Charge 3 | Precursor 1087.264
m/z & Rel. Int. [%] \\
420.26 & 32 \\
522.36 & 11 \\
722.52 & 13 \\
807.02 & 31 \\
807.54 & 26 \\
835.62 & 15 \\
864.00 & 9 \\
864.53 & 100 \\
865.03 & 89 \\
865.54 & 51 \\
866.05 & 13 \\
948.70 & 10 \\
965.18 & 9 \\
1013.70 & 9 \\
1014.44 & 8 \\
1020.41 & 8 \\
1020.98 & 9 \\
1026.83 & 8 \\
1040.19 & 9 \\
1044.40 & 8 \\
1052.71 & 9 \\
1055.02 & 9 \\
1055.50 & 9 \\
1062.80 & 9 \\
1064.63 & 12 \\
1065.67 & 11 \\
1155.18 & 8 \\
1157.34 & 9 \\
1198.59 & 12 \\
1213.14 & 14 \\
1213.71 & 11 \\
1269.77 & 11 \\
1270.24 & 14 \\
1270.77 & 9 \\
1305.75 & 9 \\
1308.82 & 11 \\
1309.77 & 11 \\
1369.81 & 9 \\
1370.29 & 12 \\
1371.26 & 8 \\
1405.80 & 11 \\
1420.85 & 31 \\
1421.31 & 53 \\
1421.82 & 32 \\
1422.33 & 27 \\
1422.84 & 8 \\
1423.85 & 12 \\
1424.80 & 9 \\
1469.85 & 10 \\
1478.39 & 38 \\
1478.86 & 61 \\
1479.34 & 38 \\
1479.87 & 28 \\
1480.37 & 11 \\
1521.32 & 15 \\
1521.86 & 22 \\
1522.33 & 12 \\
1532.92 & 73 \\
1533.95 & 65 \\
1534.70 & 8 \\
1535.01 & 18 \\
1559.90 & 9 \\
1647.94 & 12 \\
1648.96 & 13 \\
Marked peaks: 420.26 [b1], 522.36 [y2], 722.52 [y4], 807.02 [b9++], 835.62 [y5], 864.53 [b10++], 948.70 [y6], 1020.98 [b13++], 1062.80 [y7], 1198.59 [y17++], 1213.14 [b17++], 1269.77 [b18++], 1369.81 [b20++], 1420.85 [y21++], 1532.92 [y12], 1533.95 [y12 isotope], 1647.94 [y13], 1648.96 [y13 isotope]
Leading candidate: [iTRAQ8plex]-N[Deamidated]GFIQSLK[iTRAQ8plex]DDPSQSANLLAEAK[iTRAQ8plex]
Reliability: 0.70
Next best: [iTRAQ8plex]-NGFIQ[Deamidated]SLK[iTRAQ8plex]DDPSQSANLLAEAK[iTRAQ8plex] (0.10); [iTRAQ8plex]-NGFIQSLK[iTRAQ8plex]DDPSQ[Deamidated]SANLLAEAK[iTRAQ8plex] (0.05)

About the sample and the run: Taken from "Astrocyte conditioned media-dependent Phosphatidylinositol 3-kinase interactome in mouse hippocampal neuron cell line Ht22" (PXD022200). Taxon: Mus musculus. The sample: strain: Ht22; material: cells; extract: PI3K p85 immunoprecipitate; mixed channels: astrocyte conditioned media x3, cell-free media x3, blocking-peptide negative control. Proteolysis was carried out with trypsin. Spectra were recorded on Orbitrap Fusion using CID fragmentation. Fragment m/z values are accurate only to about 0.5.